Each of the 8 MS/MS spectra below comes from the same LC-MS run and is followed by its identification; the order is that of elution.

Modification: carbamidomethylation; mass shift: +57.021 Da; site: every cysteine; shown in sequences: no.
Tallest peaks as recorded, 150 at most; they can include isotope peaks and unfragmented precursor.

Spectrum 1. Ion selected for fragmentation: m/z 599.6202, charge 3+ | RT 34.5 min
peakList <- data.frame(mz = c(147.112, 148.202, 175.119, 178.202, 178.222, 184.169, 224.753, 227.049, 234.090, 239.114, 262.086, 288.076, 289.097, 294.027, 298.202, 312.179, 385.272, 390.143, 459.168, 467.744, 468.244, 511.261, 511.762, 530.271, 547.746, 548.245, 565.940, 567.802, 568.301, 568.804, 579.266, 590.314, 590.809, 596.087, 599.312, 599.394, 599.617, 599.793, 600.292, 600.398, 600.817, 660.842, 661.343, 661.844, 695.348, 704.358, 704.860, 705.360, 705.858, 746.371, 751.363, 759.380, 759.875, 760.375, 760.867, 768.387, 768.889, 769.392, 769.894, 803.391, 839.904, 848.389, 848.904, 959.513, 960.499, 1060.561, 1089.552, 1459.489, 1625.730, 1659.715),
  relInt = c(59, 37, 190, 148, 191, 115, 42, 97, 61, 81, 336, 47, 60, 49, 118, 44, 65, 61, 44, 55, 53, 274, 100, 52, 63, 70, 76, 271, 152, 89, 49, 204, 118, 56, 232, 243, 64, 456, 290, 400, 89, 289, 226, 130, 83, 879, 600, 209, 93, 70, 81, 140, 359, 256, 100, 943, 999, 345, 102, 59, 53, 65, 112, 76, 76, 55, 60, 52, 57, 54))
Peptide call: TCQSWLSMTPHRHR 0.99
Precursor mass error: +1.6 ppm
Peaks accounted for: 175.119 y(1), 234.090 a(2), 262.086 b(2), 289.097 internal CQ, 312.179 y(2), 390.143 b(3), 459.168 b(4)-H2O, 467.744 y(7)(2+), 468.244 y(7)(2+) 13C, 511.261 y(8)(2+), 511.762 y(8)(2+) 13C, 565.940 y(13)(3+), 567.802 y(9)(2+), 568.301 y(9)(2+) 13C, 568.804 y(9)(2+) 13C2, 599.617 precursor(3+), 660.842 y(10)(2+), 661.343 y(10)(2+) 13C, 661.844 y(10)(2+) 13C2, 695.348 y(11)-H2O(2+), 704.358 y(11)(2+), 704.860 y(11)(2+) 13C, 705.360 y(11)(2+) 13C2, 705.858 y(11)(2+) 13C3, 759.380 y(12)-H2O(2+), 759.875 y(12)-NH3(2+), 760.375 y(12)-NH3(2+) 13C, 768.387 y(12)(2+), 768.889 y(12)(2+) 13C, 769.392 y(12)(2+) 13C2, 769.894 y(12)(2+) 13C3

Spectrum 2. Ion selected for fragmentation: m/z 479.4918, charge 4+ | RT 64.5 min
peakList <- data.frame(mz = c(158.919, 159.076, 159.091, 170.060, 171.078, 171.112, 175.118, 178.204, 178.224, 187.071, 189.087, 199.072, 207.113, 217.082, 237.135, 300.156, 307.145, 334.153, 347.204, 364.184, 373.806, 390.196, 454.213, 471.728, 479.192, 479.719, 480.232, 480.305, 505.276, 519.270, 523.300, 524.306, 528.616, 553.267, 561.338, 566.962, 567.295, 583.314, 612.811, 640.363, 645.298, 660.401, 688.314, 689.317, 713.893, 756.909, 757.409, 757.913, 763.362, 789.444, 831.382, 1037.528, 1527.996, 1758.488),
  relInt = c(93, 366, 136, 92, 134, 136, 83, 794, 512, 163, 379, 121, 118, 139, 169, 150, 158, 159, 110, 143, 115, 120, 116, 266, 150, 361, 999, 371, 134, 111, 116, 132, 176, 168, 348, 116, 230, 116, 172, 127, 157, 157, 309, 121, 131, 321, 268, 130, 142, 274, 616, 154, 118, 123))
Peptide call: SEDASFLKELNKYNEK 0.90
Precursor mass error: +0.5 ppm
Peaks accounted for: 189.087 a(2), 199.072 b(2)-H2O, 217.082 b(2), 390.196 y(3), 519.270 y(8)(2+), 528.616 y(13)(3+), 553.267 y(4), 566.962 y(14)(3+), 567.295 y(14)(3+) 13C, 583.314 y(9)(2+), 756.909 y(12)(2+), 757.409 y(12)(2+) 13C, 757.913 y(12)(2+) 13C2, 1037.528 y(8)
Probably co-isolated: GLEVTITAR, 2+, precursor 480.28. Ions: 171.112 b(2), 175.118 y(1), 300.156 b(3), 347.204 y(3), 561.338 y(5), 660.401 y(6), 789.444 y(7)

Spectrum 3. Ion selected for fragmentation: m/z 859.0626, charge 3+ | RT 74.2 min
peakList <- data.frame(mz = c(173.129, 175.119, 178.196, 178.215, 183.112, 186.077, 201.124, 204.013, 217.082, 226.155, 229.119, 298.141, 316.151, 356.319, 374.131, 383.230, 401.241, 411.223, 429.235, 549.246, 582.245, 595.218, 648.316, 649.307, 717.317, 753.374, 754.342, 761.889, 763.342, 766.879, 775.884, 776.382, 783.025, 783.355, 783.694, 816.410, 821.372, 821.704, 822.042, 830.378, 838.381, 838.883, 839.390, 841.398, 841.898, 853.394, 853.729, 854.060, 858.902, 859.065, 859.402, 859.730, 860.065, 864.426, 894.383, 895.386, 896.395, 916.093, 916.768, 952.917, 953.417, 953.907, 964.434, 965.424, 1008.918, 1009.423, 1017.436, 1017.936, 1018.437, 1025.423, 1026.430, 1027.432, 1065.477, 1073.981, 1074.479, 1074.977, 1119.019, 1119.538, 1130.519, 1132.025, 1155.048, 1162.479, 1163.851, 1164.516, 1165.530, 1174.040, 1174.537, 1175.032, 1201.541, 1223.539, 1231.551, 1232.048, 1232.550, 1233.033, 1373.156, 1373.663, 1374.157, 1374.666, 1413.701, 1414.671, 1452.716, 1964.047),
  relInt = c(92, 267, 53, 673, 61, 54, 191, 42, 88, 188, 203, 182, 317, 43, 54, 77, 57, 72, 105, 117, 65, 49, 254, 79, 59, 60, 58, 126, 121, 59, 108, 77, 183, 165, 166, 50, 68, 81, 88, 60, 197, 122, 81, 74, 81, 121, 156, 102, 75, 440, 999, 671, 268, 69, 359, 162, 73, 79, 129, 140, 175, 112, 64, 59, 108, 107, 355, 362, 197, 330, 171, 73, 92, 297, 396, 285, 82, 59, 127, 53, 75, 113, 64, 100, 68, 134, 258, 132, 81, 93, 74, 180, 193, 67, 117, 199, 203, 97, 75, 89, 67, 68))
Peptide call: IDSLLENDRQQTHMMDVMQDR 0.99
Precursor mass error: +1.4 ppm
Protein match: Clusterin (CLU, A0A5F7ZJ02)
Peaks accounted for: 175.119 y(1), 201.124 a(2), 229.119 b(2), 298.141 b(3)-H2O, 316.151 b(3), 401.241 a(4), 411.223 b(4)-H2O, 429.235 b(4), 549.246 y(4), 648.316 y(5), 763.342 y(6), 766.879 b(13)-H2O(2+), 775.884 b(13)(2+), 776.382 b(13)(2+) 13C, 783.025 y(19)(3+), 783.355 y(19)(3+) 13C, 783.694 y(19)(3+) 13C2, 821.372 y(20)(3+), 821.704 y(20)(3+) 13C, 822.042 y(20)(3+) 13C2, 838.381 y(13)(2+), 838.883 y(13)(2+) 13C, 839.390 y(13)(2+) 13C2, 841.398 b(14)(2+), 841.898 b(14)(2+) 13C, 853.394 precursor-NH3(3+), 853.729 precursor-NH3(3+) 13C, 854.060 precursor-NH3(3+) 13C2, 859.065 precursor(3+), 859.402 precursor(3+) 13C, 859.730 precursor(3+) 13C2, 860.065 precursor(3+) 13C3, 894.383 y(7), 895.386 y(7) 13C, 896.395 y(7) 13C2, 952.917 y(15)(2+), 953.417 y(15)(2+) 13C, 964.434 b(16)(2+), 1008.918 y(16)-NH3(2+), 1009.423 y(16)-NH3(2+) 13C, 1017.436 y(16)(2+), 1017.936 y(16)(2+) 13C, 1018.437 y(16)(2+) 13C2, 1025.423 y(8), 1026.430 y(8) 13C, 1027.432 y(8) 13C2, 1073.981 y(17)(2+), 1074.479 y(17)(2+) 13C, 1074.977 y(17)(2+) 13C2, 1130.519 y(18)(2+), 1162.479 y(9), 1174.040 y(19)(2+), 1174.537 y(19)(2+) 13C, 1175.032 y(19)(2+) 13C2, 1231.551 y(20)(2+), 1232.048 y(20)(2+) 13C, 1232.550 y(20)(2+) 13C2, 1413.701 b(12)

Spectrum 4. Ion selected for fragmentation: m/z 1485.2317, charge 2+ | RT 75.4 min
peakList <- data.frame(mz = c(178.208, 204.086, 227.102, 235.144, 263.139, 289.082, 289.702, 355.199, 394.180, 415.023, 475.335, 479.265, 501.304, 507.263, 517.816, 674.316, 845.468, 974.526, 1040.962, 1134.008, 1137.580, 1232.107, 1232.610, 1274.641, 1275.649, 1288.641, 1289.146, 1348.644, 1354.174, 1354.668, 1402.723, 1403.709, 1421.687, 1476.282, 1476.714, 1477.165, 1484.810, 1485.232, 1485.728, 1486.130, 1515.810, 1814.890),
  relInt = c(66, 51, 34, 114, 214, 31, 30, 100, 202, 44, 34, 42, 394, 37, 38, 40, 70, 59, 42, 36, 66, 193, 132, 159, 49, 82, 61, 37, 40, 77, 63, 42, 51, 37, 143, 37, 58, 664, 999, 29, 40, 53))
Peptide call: YVMLPVADQYNCIKHYEGSTVPEKK 0.90
Precursor mass error: +0.9 ppm
Peaks accounted for: 227.102 internal PE, 235.144 a(2), 263.139 b(2), 355.199 internal PEK, 394.180 b(3), 479.265 a(4), 501.304 y(4), 507.263 b(4), 674.316 internal PVADQY, 845.468 y(8), 974.526 y(9), 1137.580 y(10), 1232.107 y(21)(2+), 1232.610 y(21)(2+) 13C, 1274.641 y(11), 1275.649 y(11) 13C, 1288.641 y(22)(2+), 1289.146 y(22)(2+) 13C, 1354.174 y(23)(2+), 1354.668 y(23)(2+) 13C, 1402.723 y(12), 1403.709 y(24)(2+), 1476.714 precursor-NH3(2+), 1485.232 precursor(2+), 1485.728 precursor(2+) 13C, 1515.810 y(13), 1814.890 b(15)-H2O

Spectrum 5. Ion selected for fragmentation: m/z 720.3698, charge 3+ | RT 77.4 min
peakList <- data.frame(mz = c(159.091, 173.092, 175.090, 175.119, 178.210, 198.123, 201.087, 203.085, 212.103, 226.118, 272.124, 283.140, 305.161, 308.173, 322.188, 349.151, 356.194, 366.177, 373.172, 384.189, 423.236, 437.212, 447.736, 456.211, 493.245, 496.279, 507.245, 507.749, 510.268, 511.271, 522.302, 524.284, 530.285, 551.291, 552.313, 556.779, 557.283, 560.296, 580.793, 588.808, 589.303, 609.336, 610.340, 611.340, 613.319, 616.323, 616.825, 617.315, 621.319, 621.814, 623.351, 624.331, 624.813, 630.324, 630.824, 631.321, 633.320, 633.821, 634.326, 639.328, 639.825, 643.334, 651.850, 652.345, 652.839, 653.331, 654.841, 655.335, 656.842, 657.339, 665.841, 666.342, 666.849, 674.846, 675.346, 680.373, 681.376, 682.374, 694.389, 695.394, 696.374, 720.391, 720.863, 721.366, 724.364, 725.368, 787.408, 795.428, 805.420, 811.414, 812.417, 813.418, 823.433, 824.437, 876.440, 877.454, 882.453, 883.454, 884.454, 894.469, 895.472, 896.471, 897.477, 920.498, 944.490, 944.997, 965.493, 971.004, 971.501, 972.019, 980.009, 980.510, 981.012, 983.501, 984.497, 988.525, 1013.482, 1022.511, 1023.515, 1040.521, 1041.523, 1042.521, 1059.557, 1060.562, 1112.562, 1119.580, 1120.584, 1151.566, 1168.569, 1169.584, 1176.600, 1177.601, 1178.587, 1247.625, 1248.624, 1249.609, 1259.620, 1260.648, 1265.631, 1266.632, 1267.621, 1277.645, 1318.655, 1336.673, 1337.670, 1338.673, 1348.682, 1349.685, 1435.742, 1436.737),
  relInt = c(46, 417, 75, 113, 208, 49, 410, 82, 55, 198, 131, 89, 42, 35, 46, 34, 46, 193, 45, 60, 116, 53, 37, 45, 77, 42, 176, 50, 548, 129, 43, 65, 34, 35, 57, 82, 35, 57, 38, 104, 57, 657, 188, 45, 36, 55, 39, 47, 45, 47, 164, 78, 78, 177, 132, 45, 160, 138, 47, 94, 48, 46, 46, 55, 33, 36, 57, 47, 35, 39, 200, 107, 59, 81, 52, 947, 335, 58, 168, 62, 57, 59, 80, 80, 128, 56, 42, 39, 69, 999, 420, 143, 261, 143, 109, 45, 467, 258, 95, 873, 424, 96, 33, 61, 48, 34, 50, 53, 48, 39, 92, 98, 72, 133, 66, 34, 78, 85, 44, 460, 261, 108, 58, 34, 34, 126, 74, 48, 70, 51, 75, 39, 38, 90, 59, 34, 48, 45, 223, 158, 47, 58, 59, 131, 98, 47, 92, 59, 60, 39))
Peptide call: AEATTLHVAPQGTAMAVSTFR 0.99
Precursor mass error: +1.6 ppm
Peaks accounted for: 173.092 a(2), 175.090 internal AM-CO, 175.119 y(1), 198.123 internal PQ-CO, 201.087 b(2), 203.085 internal AM, 226.118 internal PQ, 272.124 b(3), 283.140 internal PQG, 305.161 y(2)-NH3, 308.173 internal HVA, 322.188 y(2), 373.172 b(4), 384.189 internal PQGT, 423.236 y(3), 447.736 b(9)(2+), 456.211 b(5)-H2O, 493.245 y(4)-NH3, 510.268 y(4), 511.271 y(4) 13C, 551.291 b(11)-H2O(2+), 560.296 b(11)(2+), 588.808 b(12)(2+), 609.336 y(5), 610.340 y(5) 13C, 611.340 y(5) 13C2, 624.813 y(12)-NH3(2+), 630.324 b(13)-H2O(2+), 630.824 b(13)-H2O(2+) 13C, 631.321 b(13)-H2O(2+) 13C2, 633.320 y(12)(2+), 633.821 y(12)(2+) 13C, 634.326 y(12)(2+) 13C2, 639.328 b(13)(2+), 639.825 b(13)(2+) 13C, 665.841 b(14)-H2O(2+), 666.342 b(14)-H2O(2+) 13C, 666.849 b(14)-H2O(2+) 13C2, 674.846 b(14)(2+), 675.346 b(14)(2+) 13C, 680.373 y(6), 681.376 y(6) 13C, 682.374 y(6) 13C2, 724.364 b(7), 725.368 b(7) 13C, 805.420 b(8)-H2O, 811.414 y(7), 812.417 y(7) 13C, 813.418 y(7) 13C2, 823.433 b(8), 824.437 b(8) 13C, 882.453 y(8), 883.454 y(8) 13C, 884.454 y(8) 13C2, 894.469 b(9), 895.472 b(9) 13C, 896.471 b(9) 13C2, 897.477 b(9) 13C3, 944.490 y(18)(2+), 944.997 y(18)(2+) 13C, 965.493 y(9)-H2O, 971.004 y(19)-H2O(2+), 971.501 y(19)-H2O(2+) 13C, 980.009 y(19)(2+), 980.510 y(19)(2+) 13C, 981.012 y(19)(2+) 13C2, 983.501 y(9), 984.497 y(9) 13C, 1022.511 y(10)-H2O, 1023.515 y(10)-H2O 13C, 1040.521 y(10), 1041.523 y(10) 13C, 1042.521 y(10) 13C2, 1119.580 b(11), 1120.584 b(11) 13C, 1168.569 y(11), 1176.600 b(12), 1177.601 b(12) 13C, 1247.625 y(12)-H2O, 1248.624 y(12)-H2O 13C, 1265.631 y(12), 1266.632 y(12) 13C, 1277.645 b(13), 1318.655 y(13)-H2O, 1336.673 y(13), 1337.670 y(13) 13C, 1338.673 y(13) 13C2, 1348.682 b(14), 1349.685 b(14) 13C, 1435.742 y(14), 1436.737 y(14) 13C

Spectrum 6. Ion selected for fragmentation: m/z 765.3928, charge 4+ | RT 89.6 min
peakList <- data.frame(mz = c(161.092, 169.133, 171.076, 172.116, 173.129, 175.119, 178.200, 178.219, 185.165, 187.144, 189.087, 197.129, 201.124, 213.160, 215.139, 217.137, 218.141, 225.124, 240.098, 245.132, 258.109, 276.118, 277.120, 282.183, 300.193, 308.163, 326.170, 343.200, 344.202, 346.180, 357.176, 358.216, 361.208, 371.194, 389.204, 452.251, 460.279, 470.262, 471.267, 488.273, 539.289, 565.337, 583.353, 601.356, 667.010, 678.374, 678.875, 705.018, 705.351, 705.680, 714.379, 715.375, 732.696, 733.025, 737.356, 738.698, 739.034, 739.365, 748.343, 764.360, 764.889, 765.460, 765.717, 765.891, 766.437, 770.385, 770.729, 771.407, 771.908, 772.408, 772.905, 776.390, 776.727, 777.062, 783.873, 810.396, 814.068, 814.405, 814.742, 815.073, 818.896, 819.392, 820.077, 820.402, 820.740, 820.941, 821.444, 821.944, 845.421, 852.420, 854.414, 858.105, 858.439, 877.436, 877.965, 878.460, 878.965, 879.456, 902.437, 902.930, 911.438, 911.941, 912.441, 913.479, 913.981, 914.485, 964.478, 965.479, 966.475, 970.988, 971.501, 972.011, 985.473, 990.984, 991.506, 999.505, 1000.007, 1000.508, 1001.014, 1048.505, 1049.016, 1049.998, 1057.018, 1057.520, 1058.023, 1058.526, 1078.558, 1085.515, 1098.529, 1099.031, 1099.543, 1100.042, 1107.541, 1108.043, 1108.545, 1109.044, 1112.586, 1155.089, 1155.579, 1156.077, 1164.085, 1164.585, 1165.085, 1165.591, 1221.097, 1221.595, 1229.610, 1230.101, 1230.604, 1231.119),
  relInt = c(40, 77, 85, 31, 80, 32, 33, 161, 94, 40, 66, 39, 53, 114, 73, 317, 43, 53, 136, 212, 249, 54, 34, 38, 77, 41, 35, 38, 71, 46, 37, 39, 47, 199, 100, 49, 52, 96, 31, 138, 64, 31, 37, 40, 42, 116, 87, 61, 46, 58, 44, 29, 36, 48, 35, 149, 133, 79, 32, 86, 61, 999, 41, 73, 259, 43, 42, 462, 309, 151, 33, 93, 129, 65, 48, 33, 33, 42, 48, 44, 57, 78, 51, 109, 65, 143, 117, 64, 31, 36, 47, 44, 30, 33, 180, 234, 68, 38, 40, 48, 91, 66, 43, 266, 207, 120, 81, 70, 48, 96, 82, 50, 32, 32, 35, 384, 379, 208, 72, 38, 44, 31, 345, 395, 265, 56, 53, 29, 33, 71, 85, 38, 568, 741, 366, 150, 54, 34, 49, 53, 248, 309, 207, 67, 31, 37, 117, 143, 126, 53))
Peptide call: STSIVIMLTDGDANVGESRPEKIQENVR 0.99
Precursor mass error: +0.7 ppm
Peaks accounted for: 161.092 a(2), 171.076 b(2)-H2O, 173.129 internal SI-CO, 175.119 y(1), 185.165 internal IV-CO, 187.144 internal LT-CO, 189.087 b(2), 197.129 internal LT-H2O, 201.124 internal SI, 213.160 internal IV, 215.139 internal LT, 217.137 internal IM-CO, 218.141 internal IM-CO 13C, 245.132 internal IM, 258.109 b(3)-H2O, 276.118 b(3), 282.183 internal SIV-H2O, 300.193 internal SIV, 344.202 internal VIM, 346.180 internal MLT, 358.216 internal IML, 361.208 a(4), 371.194 b(4)-H2O, 389.204 b(4), 460.279 a(5), 470.262 b(5)-H2O, 471.267 b(5)-H2O 13C, 488.273 b(5), 601.356 b(6), 678.374 y(11)(2+), 678.875 y(11)(2+) 13C, 705.018 y(19)(3+), 705.351 y(19)(3+) 13C, 705.680 y(19)(3+) 13C2, 738.698 y(20)(3+), 739.034 y(20)(3+) 13C, 739.365 y(20)(3+) 13C2, 771.407 y(13)(2+), 771.908 y(13)(2+) 13C, 772.408 y(13)(2+) 13C2, 772.905 y(13)(2+) 13C3, 776.390 y(21)(3+), 776.727 y(21)(3+) 13C, 777.062 y(21)(3+) 13C2, 820.077 y(22)(3+), 820.941 y(14)(2+), 821.444 y(14)(2+) 13C, 821.944 y(14)(2+) 13C2, 877.965 y(15)(2+), 878.460 y(15)(2+) 13C, 878.965 y(15)(2+) 13C2, 913.479 y(16)(2+), 913.981 y(16)(2+) 13C, 914.485 y(16)(2+) 13C2, 970.988 y(17)(2+), 990.984 y(18)-NH3(2+), 999.505 y(18)(2+), 1000.007 y(18)(2+) 13C, 1000.508 y(18)(2+) 13C2, 1001.014 y(18)(2+) 13C3, 1048.505 y(19)-NH3(2+), 1049.016 y(19)-NH3(2+) 13C, 1057.018 y(19)(2+), 1057.520 y(19)(2+) 13C, 1058.023 y(19)(2+) 13C2, 1058.526 y(19)(2+) 13C3, 1098.529 y(20)-H2O(2+), 1099.031 y(20)-NH3(2+), 1099.543 y(20)-NH3(2+) 13C, 1100.042 y(20)-NH3(2+) 13C2, 1107.541 y(20)(2+), 1108.043 y(20)(2+) 13C, 1108.545 y(20)(2+) 13C2, 1109.044 y(20)(2+) 13C3, 1155.089 y(21)-H2O(2+), 1164.085 y(21)(2+), 1164.585 y(21)(2+) 13C, 1165.085 y(21)(2+) 13C2, 1165.591 y(21)(2+) 13C3, 1221.097 y(22)-NH3(2+), 1221.595 y(22)-NH3(2+) 13C, 1229.610 y(22)(2+), 1230.101 y(22)(2+) 13C, 1230.604 y(22)(2+) 13C2

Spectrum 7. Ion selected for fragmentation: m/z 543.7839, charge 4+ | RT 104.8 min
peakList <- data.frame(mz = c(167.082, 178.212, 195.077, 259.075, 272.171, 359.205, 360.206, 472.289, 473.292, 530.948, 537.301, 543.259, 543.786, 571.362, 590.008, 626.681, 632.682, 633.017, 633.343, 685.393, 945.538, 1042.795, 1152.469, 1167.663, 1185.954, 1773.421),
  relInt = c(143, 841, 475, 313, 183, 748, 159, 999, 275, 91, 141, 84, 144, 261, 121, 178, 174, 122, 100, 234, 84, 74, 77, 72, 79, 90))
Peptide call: EM(+15.99)EDTLNHLKFLNVLSPR 0.90
Precursor mass error: +0.9 ppm
Peaks accounted for: 259.075 b(2)-H2O, 272.171 y(2), 359.205 y(3), 360.206 y(3) 13C, 472.289 y(4), 473.292 y(4) 13C, 543.786 precursor(4+), 571.362 y(5), 632.682 y(16)(3+), 633.017 y(16)(3+) 13C, 685.393 y(6), 945.538 y(8)

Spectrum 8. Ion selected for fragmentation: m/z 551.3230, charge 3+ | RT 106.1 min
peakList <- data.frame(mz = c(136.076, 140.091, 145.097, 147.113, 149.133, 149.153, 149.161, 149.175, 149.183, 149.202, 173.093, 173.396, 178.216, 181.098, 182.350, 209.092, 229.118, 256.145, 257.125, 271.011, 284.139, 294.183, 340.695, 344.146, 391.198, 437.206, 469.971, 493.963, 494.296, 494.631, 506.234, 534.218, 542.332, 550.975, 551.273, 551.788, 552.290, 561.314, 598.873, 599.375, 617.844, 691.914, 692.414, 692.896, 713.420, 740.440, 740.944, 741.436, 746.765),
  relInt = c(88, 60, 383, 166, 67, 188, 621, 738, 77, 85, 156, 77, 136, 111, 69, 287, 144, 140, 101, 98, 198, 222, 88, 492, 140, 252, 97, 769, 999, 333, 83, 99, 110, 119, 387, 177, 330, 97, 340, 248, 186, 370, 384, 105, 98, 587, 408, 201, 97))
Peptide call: TAPWITRIPQELVK 0.90
Precursor mass error: +0.9 ppm
Peaks accounted for: 145.097 a(2), 147.113 y(1), 173.093 b(2), 493.963 y(12)(3+), 494.296 y(12)(3+) 13C, 494.631 y(12)(3+) 13C2, 542.332 y(9)(2+), 598.873 y(10)(2+), 599.375 y(10)(2+) 13C, 691.914 y(11)(2+), 692.414 y(11)(2+) 13C, 713.420 y(6), 740.440 y(12)(2+), 740.944 y(12)(2+) 13C

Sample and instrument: The sample originates from Macaca mulatta. The protein sample was treated with trypsin for digestion. The instrument in this experiment was Orbitrap Fusion Lumos; ions were fragmented by HCD.